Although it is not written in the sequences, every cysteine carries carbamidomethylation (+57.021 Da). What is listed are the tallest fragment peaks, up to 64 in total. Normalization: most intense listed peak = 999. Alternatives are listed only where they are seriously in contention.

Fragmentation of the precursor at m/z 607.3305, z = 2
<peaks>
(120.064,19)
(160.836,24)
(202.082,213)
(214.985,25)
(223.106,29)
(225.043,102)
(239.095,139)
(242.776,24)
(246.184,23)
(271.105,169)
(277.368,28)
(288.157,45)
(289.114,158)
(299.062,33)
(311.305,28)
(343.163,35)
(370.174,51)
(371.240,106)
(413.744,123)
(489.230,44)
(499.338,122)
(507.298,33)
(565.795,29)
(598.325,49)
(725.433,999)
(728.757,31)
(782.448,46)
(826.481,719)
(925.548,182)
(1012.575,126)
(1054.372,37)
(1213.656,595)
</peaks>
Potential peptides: {"SNSVTPEKPVR": "99%"}
Mods: none
Chemical formula: C51H88N16O18
Theoretical neutral mass: 1212.6463 Da
Explained intensity: 84%
Cleavages seen: 6 of 10
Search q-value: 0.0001
Protein's organism: Trichoplusia ni
Order not fixed by the main ion series: S1-N2, P6-E7, P9-R11
Peak annotations:
- b2, 202.082
- b3-H2O, 271.105
- internal-SVT, 288.157
- b3, 289.114
- b4-H2O, 370.174
- y3, 371.240
- y7²⁺, 413.744
- b5, 489.230
- y4, 499.338
- precursor-H2O²⁺, 598.325
- y6, 725.433
- y7, 826.481
- y8, 925.548
- y9, 1012.575
- precursor, 1213.656

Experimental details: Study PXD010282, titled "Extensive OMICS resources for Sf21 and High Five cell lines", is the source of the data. Species listed for the study: Spodoptera frugiperda and Trichoplusia ni. Protease: trypsin. These are deconvoluted peaks, so an ion of higher charge, the precursor included, can appear at its 1+ m/z.